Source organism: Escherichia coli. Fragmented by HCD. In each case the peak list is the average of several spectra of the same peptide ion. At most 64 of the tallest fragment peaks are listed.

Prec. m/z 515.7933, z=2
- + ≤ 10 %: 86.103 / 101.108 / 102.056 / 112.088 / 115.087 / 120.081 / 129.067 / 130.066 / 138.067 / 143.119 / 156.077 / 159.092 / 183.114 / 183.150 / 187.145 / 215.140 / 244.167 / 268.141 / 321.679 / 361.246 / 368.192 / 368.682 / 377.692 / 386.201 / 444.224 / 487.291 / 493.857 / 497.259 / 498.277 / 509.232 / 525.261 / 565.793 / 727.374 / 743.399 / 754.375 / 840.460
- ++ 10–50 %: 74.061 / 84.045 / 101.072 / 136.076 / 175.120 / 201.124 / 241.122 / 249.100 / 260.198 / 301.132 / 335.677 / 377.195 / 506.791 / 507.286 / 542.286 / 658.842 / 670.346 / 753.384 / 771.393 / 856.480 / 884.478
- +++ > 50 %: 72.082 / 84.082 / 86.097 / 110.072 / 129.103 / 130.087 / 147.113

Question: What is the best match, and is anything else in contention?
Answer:
1. QRAWQTLK (firm, 99%)

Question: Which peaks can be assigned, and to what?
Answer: imm(T) 74.061, imm(Q-NH3) 84.045, imm(K-NH3) 84.082, imm(L/I) 86.097, a1 101.072, imm(K) 101.108, imm(R-NH3) 112.088, y1-H2O 129.103, y1-NH3 130.087, y1 147.113, imm(W) 159.092, int(TL-CO) 187.145, int(TL) 215.140, y2 260.198, b2-NH3 268.141, b5²⁺ 335.677, y3 361.246, b6-H2O²⁺ 377.195, b6-NH3²⁺ 377.692, b6²⁺ 386.201, precursor-H2O²⁺ 506.791, precursor-NH3²⁺ 507.286, b4-NH3 525.261, b4 542.286, b5 670.346, a6 743.399, b6-H2O 753.384, b6-H2O isotope 754.375, b6 771.393, a7 856.480, b7 884.478